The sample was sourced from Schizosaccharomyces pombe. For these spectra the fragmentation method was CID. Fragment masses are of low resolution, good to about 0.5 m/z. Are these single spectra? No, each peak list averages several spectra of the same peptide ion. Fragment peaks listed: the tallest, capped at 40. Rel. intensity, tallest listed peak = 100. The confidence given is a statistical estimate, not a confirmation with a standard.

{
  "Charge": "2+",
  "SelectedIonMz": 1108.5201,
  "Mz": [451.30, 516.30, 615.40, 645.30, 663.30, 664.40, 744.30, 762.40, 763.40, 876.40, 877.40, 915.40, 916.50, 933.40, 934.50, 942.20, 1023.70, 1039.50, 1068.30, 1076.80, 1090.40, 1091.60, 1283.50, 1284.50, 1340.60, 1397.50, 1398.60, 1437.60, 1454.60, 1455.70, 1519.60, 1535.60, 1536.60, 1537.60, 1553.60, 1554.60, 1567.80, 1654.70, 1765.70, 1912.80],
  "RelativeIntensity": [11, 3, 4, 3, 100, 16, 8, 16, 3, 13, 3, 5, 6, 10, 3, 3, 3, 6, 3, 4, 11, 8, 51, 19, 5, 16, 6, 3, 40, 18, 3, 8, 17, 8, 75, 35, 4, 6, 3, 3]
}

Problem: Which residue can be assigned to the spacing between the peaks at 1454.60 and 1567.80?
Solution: For a gap of 113.20, the match is leucine or isoleucine (L/I), with residue mass 113.08.

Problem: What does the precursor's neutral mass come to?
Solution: It comes to 2215.026 Da, via (m/z − 1.00728) × 2.

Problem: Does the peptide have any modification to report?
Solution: Yes, the peptide has oxidation on M11.

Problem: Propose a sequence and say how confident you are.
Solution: AVYVESIGNPM(ox)YNVPDFER
Assignment confidence: very high, 99%
Next best: nothing close

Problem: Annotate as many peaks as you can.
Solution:
y5: 663.30
b14: 1553.60
y10: 1283.50
y12: 1454.60
b14 M+1: 1554.60
y10 M+1: 1284.50
y12 M+1: 1455.70
b14-NH3: 1536.60
y6 or b7: 762.40
y5 M+1: 664.40
y11: 1397.50
y7: 876.40
y3: 451.30
b9: 933.40
b14-H2O: 1535.60
b14-NH3 M+1: 1537.60
y11 M+1: 1398.60
y14: 1654.70
y8: 1039.50
b9-NH3: 916.50
b12: 1340.60
b9-H2O: 915.40
y13: 1567.80
y5-H2O: 645.30
y17++: 1023.70
b17: 1912.80
y16++: 942.20
b9 M+1: 934.50
y7 M+1: 877.40

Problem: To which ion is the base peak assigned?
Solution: The m/z 663.30 peak is y5, meaning the last 5 residues (PDFER), charge 1+.